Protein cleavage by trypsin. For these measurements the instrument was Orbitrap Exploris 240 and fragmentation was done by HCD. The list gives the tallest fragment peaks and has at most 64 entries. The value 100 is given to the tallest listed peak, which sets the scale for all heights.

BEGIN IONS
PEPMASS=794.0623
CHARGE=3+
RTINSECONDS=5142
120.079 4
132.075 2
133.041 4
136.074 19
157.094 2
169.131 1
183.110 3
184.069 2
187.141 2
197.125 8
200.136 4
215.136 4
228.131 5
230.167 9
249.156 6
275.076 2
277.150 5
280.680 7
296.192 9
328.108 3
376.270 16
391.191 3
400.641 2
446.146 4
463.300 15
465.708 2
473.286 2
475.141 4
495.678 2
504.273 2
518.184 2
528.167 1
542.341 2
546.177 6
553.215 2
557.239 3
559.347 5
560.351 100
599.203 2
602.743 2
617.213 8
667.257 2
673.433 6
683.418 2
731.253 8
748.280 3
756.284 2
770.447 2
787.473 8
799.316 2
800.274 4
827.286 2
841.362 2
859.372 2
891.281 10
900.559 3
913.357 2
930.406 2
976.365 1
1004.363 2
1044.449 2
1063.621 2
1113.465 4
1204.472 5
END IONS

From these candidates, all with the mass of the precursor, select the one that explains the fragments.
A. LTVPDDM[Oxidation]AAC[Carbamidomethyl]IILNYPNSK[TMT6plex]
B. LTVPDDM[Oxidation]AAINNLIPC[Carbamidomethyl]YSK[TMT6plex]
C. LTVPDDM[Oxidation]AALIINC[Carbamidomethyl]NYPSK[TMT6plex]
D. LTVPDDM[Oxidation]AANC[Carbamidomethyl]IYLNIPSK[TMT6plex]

D

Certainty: 95%
Peak labels:
133.041: immonium C(cam)
136.074: immonium Y
187.141: a2
197.125: b2-H2O
200.136: int(LN-CO)
215.136: b2
228.131: int(LN)
230.167: cleaved tag
249.156: int(IY-CO)
275.076: int(NC[Carbamidomethyl])
277.150: int(IY)
280.680: y3²⁺
296.192: b3-H2O
328.108: int(PDD)
376.270: y1
391.191: int(YLN)
463.300: y2
475.141: int(PDDM[Oxidation])
504.273: int(IYLN)
542.341: y3-H2O
546.177: int(PDDM[Oxidation]A)
560.351: y3
617.213: int(PDDM[Oxidation]AA)
673.433: y4
770.447: y5-NH3
787.473: y5
841.362: b8-H2O
859.372: b8
900.559: y6
930.406: b9
1044.449: b10
1063.621: y7
1204.472: b11